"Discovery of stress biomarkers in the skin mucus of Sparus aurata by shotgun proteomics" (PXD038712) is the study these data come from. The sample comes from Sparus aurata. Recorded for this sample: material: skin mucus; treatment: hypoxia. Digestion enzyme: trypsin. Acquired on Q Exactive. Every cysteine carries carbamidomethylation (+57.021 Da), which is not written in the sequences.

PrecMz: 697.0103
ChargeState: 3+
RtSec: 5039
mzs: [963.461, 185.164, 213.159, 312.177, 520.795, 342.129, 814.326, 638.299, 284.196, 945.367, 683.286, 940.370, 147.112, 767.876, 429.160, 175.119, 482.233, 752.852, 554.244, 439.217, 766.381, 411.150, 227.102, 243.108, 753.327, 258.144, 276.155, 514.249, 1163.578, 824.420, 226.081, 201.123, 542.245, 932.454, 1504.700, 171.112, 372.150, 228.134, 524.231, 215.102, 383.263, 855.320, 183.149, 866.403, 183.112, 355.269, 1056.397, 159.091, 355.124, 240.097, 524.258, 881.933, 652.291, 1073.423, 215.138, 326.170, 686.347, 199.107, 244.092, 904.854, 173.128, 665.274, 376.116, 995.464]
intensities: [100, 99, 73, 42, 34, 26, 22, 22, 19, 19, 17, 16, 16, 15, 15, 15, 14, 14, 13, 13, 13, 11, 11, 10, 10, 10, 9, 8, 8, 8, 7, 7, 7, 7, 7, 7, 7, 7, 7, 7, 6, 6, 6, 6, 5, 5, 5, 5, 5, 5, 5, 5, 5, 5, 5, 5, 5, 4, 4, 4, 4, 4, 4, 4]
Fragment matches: 175.119 y1+ | 312.177 y2+ | 524.258 y4+ | 638.299 y5+ | 753.327 y6+ | 866.403 y7+ | 963.461 y8+ | 482.233 y8++ | 1163.578 y10+ | 1504.700 y13+ | 752.852 y13++ | 213.159 b2+ | 995.464 b10-H2O+ | 185.164 a2+ | 171.112 int. TP-CO | 173.128 int. SI-CO | 183.112 int. SI-H2O | 199.107 int. TP | 201.123 int. SI | 215.102 int. VD | 227.102 int. PE | 326.170 int. PLD | 342.129 int. PED | 429.160 int. PEDS | 542.245 int. PEDSI | 652.291 int. PLDNPD
Possible identities:
  LVVDGTPEDSIPLDNPDHR: 99%
Modified residues: none
Formula: C89H141N25O33
Share of listed intensity explained: 59%
Backbone bonds with an ion: 10 of 18
Protein: Multifunctional protein CAD (CAD, A0A671UBA5)
Location: 151-169
Stretches of unproven order: L1-V2, V3-T6, P7-D9, S10-I11, P16-D17
Another precursor seems to contribute: VLAVNQENEQM[Oxidation]MEDYEK (3+), giving 147.112 y1+ | 276.155 y2+ | 284.196 b3+ | 383.263 b4+ | 439.217 y3+ | 554.244 y4+ | 683.286 y5+ | 814.326 y6+